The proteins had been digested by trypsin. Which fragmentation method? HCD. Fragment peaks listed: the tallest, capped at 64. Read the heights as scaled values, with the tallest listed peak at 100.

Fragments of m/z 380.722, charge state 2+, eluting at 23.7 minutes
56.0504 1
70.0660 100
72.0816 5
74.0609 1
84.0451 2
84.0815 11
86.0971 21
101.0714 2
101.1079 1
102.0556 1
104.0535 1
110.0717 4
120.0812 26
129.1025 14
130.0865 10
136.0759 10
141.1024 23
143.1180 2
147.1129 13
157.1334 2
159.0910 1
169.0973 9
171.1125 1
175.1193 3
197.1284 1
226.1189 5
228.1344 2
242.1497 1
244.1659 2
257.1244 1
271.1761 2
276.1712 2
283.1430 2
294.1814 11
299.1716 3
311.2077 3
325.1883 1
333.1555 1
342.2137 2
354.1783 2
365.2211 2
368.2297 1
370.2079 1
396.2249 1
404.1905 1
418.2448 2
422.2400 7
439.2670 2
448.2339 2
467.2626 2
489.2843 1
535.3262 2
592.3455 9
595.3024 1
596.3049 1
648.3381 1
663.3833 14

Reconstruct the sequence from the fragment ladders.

The precursor appears at m/z 380.722 with charge 2+; its neutral mass is 759.429 Da.

The y series goes from the C-terminus, and its starting value is water plus a proton (19.018):
y1 147.1129: +128.0951 = K
y2 294.1814: +147.0685 = F
y3 365.2211: +71.0397 = A
y4 422.2400: +57.0189 = G
y5 535.3262: +113.0862 = L/I
y6 592.3455: +57.0193 = G
y7 663.3833: +71.0378 = A
Last y ion to whole peptide (MH+): 97.05 = P

b series, read from the N-terminus, beginning at a proton (1.007):
b2 169.0973: +168.0900 = a gap that fits A + P (order open)
b3 226.1189: +57.0216 = G
b5 396.2249: +170.1060 = a gap that fits A + V, or G + L/I (order open)
b6 467.2626: +71.0377 = A
Remaining mass between the last b ion and MH+ - H2O: 275.16 = a gap that fits F + K (order open)

The matching sequence is PAGIGAFK, which has a calculated mass of 759.428 Da. The masses do not tell L from I, so that choice is not read from the ladders.

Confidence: very high
Ion assignments: {"y1": 147.1129, "y2": 294.1814, "y3": 365.2211, "y4": 422.2400, "y5": 535.3262, "y6": 592.3455, "y7": 663.3833, "b2": 169.0973, "b3": 226.1189, "b5": 396.2249, "b6": 467.2626, "y1-H2O": 129.1025, "y1-NH3": 130.0865, "y2-H2O": 276.1712, "a2": 141.1024, "a5": 368.2297, "a6": 439.2670, "int GI-CO": 143.1180, "int GI": 171.1125, "int GIG": 228.1344, "int AGI": 242.1497, "int AGIG": 299.1716, "imm. P": 70.0660, "imm. K-NH3": 84.0815, "imm. L/I": 86.0971, "imm. K": 101.1079, "imm. F": 120.0812}